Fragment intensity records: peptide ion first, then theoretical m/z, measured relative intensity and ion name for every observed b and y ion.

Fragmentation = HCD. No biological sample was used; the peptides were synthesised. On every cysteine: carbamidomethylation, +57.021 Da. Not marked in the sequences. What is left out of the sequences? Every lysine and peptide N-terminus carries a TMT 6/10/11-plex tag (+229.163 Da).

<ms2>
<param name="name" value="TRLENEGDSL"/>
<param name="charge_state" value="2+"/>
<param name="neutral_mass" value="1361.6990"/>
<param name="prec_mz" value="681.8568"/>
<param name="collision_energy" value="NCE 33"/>
<mz>132.102 219.134 331.218 422.248 486.769 515.280 572.793 616.309 729.446 1029.553 1144.580</mz>
<intensity>3.0 9.0 1.0 3.0 13.0 4.0 100.0 18.0 2.0 1.0 4.0</intensity>
<ion>"y1" "y2" "b1" "b5^2+" "b6^2+" "b7^2+" "b8^2+" "b9^2+" "b4" "b7" "b8"</ion>
</ms2>

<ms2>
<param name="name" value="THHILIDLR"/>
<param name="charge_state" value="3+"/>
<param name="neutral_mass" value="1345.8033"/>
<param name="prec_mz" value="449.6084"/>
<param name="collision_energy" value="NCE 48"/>
<mz>175.119 234.642 288.203 303.172 331.218 403.230 468.277 516.314 605.336 629.398 742.482</mz>
<intensity>50.0 1.0 100.0 7.0 63.0 3.0 58.0 2.0 4.0 5.0 2.0</intensity>
<ion>"y1" "b2^2+" "y2" "b3^2+" "b1" "y3" "b2" "y4" "b3" "y5" "y6"</ion>
</ms2>

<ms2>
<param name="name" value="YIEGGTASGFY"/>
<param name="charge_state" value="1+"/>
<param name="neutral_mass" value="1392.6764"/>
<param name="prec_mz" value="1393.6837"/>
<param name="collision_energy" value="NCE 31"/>
<mz>329.150 393.234 473.203 506.318 544.240 635.360 692.382 749.403 759.331 850.451 921.488 1001.457 1008.520 1065.541 1212.610</mz>
<intensity>3.0 96.0 2.0 67.0 1.0 100.0 35.0 43.0 1.0 74.0 62.0 2.0 51.0 42.0 34.0</intensity>
<ion>"y2" "b1" "y4" "b2" "y5" "b3" "b4" "b5" "y8" "b6" "b7" "y10" "b8" "b9" "b10"</ion>
</ms2>

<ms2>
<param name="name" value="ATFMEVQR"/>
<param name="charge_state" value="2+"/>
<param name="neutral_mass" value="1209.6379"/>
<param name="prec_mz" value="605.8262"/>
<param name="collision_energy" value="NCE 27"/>
<mz>175.119 301.207 303.178 402.255 405.202 531.289 549.323 662.329 680.364 809.397 908.475 910.445 1036.533</mz>
<intensity>75.0 35.0 8.0 85.0 9.0 5.0 16.0 11.0 20.0 100.0 36.0 23.0 31.0</intensity>
<ion>"y1" "b1" "y2" "b2" "y6^2+" "y4" "b3" "y5" "b4" "y6" "b6" "y7" "b7"</ion>
</ms2>

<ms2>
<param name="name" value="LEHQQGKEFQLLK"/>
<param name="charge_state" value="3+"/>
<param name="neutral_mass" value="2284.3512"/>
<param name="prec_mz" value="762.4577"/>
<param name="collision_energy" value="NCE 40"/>
<mz>343.254 369.211 376.276 433.240 472.297 489.360 602.444 609.356 640.380 704.901 710.950 737.414 774.979 778.435 839.009 842.465 865.473 877.571 899.007 907.538 922.494 955.549 972.059 1006.613 1420.893</mz>
<intensity>50.0 2.0 100.0 2.0 77.0 43.0 24.0 39.0 11.0 20.0 11.0 28.0 6.0 11.0 7.0 24.0 14.0 18.0 9.0 8.0 9.0 3.0 4.0 12.0 4.0</intensity>
<ion>"b1" "b4^2+" "y1" "b5^2+" "b2" "y2" "y3" "b3" "b7^2+" "b8^2+" "y8^2+" "b4" "y9^2+" "b9^2+" "y10^2+" "b10^2+" "b5" "y5" "b11^2+" "y11^2+" "b6" "b12^2+" "y12^2+" "y6" "y8"</ion>
</ms2>

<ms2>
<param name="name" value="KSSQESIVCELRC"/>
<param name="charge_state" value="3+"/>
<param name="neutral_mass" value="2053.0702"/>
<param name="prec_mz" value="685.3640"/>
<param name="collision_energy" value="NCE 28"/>
<mz>179.048 294.218 335.150 337.734 369.157 381.250 418.691 445.279 448.234 509.800 553.316 577.276 609.858 659.393 690.816 737.307 739.408 803.929 836.375 860.471 949.459 1036.491 1165.534</mz>
<intensity>50.0 12.0 3.0 8.0 4.0 16.0 4.0 34.0 100.0 68.0 54.0 8.0 80.0 80.0 6.0 34.0 26.0 96.0 39.0 10.0 68.0 18.0 7.0</intensity>
<ion>"y1" "b1^2+" "y2" "b2^2+" "y5^2+" "b3^2+" "y6^2+" "b4^2+" "y3" "b5^2+" "b6^2+" "y4" "b7^2+" "b8^2+" "y11^2+" "y5" "b9^2+" "b10^2+" "y6" "b11^2+" "y7" "y8" "y9"</ion>
</ms2>

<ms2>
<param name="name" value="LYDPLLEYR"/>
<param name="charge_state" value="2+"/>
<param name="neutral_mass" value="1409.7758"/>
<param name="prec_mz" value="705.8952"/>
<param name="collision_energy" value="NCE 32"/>
<mz>175.119 338.182 343.254 506.318 621.345 718.397 790.446 831.481 905.473 944.565 1068.536 1073.608 1236.671</mz>
<intensity>10.6 36.2 12.8 6.4 93.6 2.1 100.0 10.6 4.3 6.4 8.5 19.2 2.1</intensity>
<ion>"y1" "y2" "b1" "b2" "b3" "b4" "y6" "b5" "y7" "b6" "y8" "b7" "b8"</ion>
</ms2>

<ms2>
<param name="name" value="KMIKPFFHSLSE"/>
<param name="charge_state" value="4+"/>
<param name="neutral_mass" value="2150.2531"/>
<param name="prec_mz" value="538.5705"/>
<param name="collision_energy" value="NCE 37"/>
<mz>148.060 235.092 294.218 359.738 396.942 416.280 429.293 478.315 527.338 573.025 594.909 602.035 716.969 790.504</mz>
<intensity>8.0 13.0 4.0 2.0 11.0 3.0 1.0 35.0 100.0 18.0 5.0 9.0 5.0 5.0</intensity>
<ion>"y1" "y2" "b1^2+" "b2^2+" "b4^3+" "b3^2+" "b5^3+" "b6^3+" "b7^3+" "b8^3+" "b4^2+" "b9^3+" "b6^2+" "b7^2+"</ion>
</ms2>

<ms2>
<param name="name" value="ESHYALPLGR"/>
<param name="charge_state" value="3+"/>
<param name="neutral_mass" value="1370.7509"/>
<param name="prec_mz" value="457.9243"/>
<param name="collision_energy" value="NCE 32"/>
<mz>175.119 221.642 232.140 292.156 345.224 359.213 373.687 409.206 442.277 446.245 465.748 555.361 583.304 626.398 746.367 789.462 817.404 930.488</mz>
<intensity>9.0 7.0 5.0 45.0 7.0 12.0 43.0 35.0 91.0 27.0 3.0 24.0 100.0 56.0 8.0 22.0 10.0 3.0</intensity>
<ion>"y1" "y4^2+" "y2" "b3^2+" "y3" "b1" "b4^2+" "b5^2+" "y4" "b2" "b6^2+" "y5" "b3" "y6" "b4" "y7" "b5" "b6"</ion>
</ms2>

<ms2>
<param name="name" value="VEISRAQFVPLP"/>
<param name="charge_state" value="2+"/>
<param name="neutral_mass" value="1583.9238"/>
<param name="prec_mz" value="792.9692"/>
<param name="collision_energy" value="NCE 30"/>
<mz>116.071 229.155 326.207 329.239 425.276 443.271 458.281 507.301 571.365 580.835 630.369 678.896 735.438 771.440 814.498 1014.573 1127.657 1160.662 1256.700 1259.731 1356.784 1469.868</mz>
<intensity>10.0 3.0 20.0 8.0 2.0 2.0 5.0 3.0 4.0 14.0 59.0 37.0 100.0 1.0 2.0 2.0 3.0 4.0 7.0 31.0 2.0 3.0</intensity>
<ion>"y1" "y2" "y3" "b1" "y4" "b6^2+" "b2" "b7^2+" "b3" "b8^2+" "b9^2+" "b10^2+" "b11^2+" "y7" "b5" "y9" "y10" "b8" "y11" "b9" "b10" "b11"</ion>
</ms2>

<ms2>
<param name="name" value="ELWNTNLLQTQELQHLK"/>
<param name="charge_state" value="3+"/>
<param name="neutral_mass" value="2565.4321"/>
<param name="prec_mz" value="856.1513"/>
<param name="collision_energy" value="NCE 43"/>
<mz>313.713 359.213 376.276 472.297 489.360 626.419 658.376 754.477 772.419 867.561 873.467 987.510 996.604 1100.594 1213.678 1225.710</mz>
<intensity>11.0 55.0 100.0 81.0 82.0 48.0 48.0 8.0 44.0 8.0 24.0 55.0 4.0 21.0 8.0 3.0</intensity>
<ion>"y3^2+" "b1" "y1" "b2" "y2" "y3" "b3" "y4" "b4" "y5" "b5" "b6" "y6" "b7" "b8" "y8"</ion>
</ms2>